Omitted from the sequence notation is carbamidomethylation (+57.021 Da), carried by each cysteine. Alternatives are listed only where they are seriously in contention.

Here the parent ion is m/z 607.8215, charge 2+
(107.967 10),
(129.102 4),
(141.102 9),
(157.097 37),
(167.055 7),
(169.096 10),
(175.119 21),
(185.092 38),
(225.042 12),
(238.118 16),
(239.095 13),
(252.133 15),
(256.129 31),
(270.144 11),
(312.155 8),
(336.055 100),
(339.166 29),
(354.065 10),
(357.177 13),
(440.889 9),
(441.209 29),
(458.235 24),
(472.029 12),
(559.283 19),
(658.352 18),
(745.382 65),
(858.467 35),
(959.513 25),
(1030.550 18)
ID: SPATLSVTPGER, 99%
Modifications: none | Formula: C51H87N15O19 | Monoisotopic mass: 1213.6303 Da | Matched intensity: 71% | Bonds covered: 8 of 11 | Neutral mass: 1213.628 Da | Termini: one end was not made by the enzyme
Marked peaks: 175.119 -> y1 | 458.235 -> y4 | 559.283 -> y5 | 658.352 -> y6 | 745.382 -> y7 | 858.467 -> y8 | 959.513 -> y9 | 1030.550 -> y10 | 185.092 -> b2 | 256.129 -> b3 | 357.177 -> b4 | 441.209 -> y4-NH3 | 238.118 -> b3-H2O | 339.166 -> b4-H2O | 157.097 -> a2 | 141.102 -> PA-CO internal | 169.096 -> PA internal | 252.133 -> PAT-H2O internal | 270.144 -> PAT internal

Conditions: Organism(s): Rattus norvegicus. Sample conditions: method: nanoLC-MS/MS, data-dependent acquisition, label-free. The protein sample was treated with trypsin for digestion.